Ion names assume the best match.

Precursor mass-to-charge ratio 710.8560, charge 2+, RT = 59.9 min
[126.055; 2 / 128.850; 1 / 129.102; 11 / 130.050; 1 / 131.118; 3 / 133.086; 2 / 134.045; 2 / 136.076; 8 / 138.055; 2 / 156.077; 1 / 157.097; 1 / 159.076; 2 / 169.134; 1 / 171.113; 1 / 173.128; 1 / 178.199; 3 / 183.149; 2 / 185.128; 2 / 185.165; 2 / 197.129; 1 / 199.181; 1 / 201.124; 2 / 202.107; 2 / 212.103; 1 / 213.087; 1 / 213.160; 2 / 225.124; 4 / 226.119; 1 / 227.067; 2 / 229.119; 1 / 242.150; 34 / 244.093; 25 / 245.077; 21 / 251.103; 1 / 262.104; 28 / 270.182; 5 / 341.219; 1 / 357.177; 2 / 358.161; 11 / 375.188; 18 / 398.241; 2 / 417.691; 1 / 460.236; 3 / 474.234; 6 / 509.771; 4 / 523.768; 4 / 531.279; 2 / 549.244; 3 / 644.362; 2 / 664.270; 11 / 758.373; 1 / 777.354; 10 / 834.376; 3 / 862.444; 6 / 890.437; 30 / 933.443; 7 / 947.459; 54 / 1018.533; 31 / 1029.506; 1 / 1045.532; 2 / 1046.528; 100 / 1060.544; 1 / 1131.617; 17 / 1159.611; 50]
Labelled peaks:
134.045	y(1)
262.104	y(2)
375.188	y(3)
531.279	y(5)
644.362	y(6)
549.244	b(4)
664.270	b(5)
777.354	b(6)
890.437	b(7)
947.459	b(8)
474.234	b(8)^2
1046.528	b(9)
523.768	b(9)^2
1159.611	b(10)
244.093	y(2)-H2O
245.077	y(2)-NH3
357.177	y(3)-H2O
358.161	y(3)-NH3
1029.506	b(9)-NH3
862.444	a(7)
1018.533	a(9)
1131.617	a(10)
129.102	int(GV-CO)
157.097	int(GV)
171.113	int(LG)
185.165	int(VL-CO)
201.124	int(DL-CO)
213.160	int(VL)
229.119	int(DL)
242.150	int(LQ)
270.182	int(LGV)
341.219	int(VLQ)
398.241	int(GVLQ)
136.076	imm. Y
Proposed peptides:
* YRNDDLLGVLQD 0.99
Formula: C61H97N17O22 | Calculated monoisotopic mass: 1419.6994 Da | Explained intensity: 89% | Taxon: Physcomitrium patens | Precursor neutral mass: 1419.697 Da | Stretches of unproven order: Y1-D4

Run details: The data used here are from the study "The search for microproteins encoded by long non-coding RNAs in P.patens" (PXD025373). This sample is of Physcomitrium patens origin. Sample details: material: gametophore; extract: endogenous peptides. No protease was used to prepare these peptides. Run on Q Exactive HF, fragmented with HCD.